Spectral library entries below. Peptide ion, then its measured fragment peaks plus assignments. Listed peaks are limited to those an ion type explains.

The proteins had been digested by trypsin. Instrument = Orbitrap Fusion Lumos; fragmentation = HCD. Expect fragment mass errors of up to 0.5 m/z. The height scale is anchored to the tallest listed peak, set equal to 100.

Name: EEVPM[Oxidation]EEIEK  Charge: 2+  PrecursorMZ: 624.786
231.12[19] (a2)
241.11[15] (b2-H2O)
259.13[50] (b2)
276.17[5] (y2)
340.20[4] (b3-H2O)
389.30[5] (y3)
446.39[100] (y7^2)
495.90[7] (y8^2)
518.29[4] (y4)
647.37[9] (y5)
794.41[11] (y6)
795.41[4] (y6 13C)
873.43[4] (y7-H2O)
891.46[88] (y7)
892.43[37] (y7 13C)
990.53[10] (y8)
991.50[3] (y8 13C)
Chance of being right: 0.99

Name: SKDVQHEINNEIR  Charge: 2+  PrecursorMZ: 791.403
175.17[12] (y1)
216.23[10] (b2)
288.31[21] (y2)
313.22[8] (b3-H2O)
331.29[19] (b3)
430.35[14] (b4)
513.06[25] (y8^2)
558.43[9] (b5)
568.12[18] (y9-H2O^2)
626.63[15] (y10^2)
645.46[24] (y5)
646.47[8] (y5 13C)
667.46[8] (a6)
684.12[38] (y11^2)
695.48[15] (b6)
748.24[10] (y12^2)
758.54[34] (y6)
759.54[12] (y6 13C)
782.86[37] (precursor-H2O^2)
824.45[14] (b7)
887.56[55] (y7)
888.58[20] (y7 13C)
1024.60[100] (y8)
1025.59[47] (y8 13C)
1135.59[14] (y9-NH3)
1152.62[51] (y9)
1153.61[26] (y9 13C)
1251.65[15] (y10)
1252.66[9] (y10 13C)
1294.63[11] (b11)
1366.73[16] (y11)
1367.71[10] (y11 13C)
Chance of being right: 0.99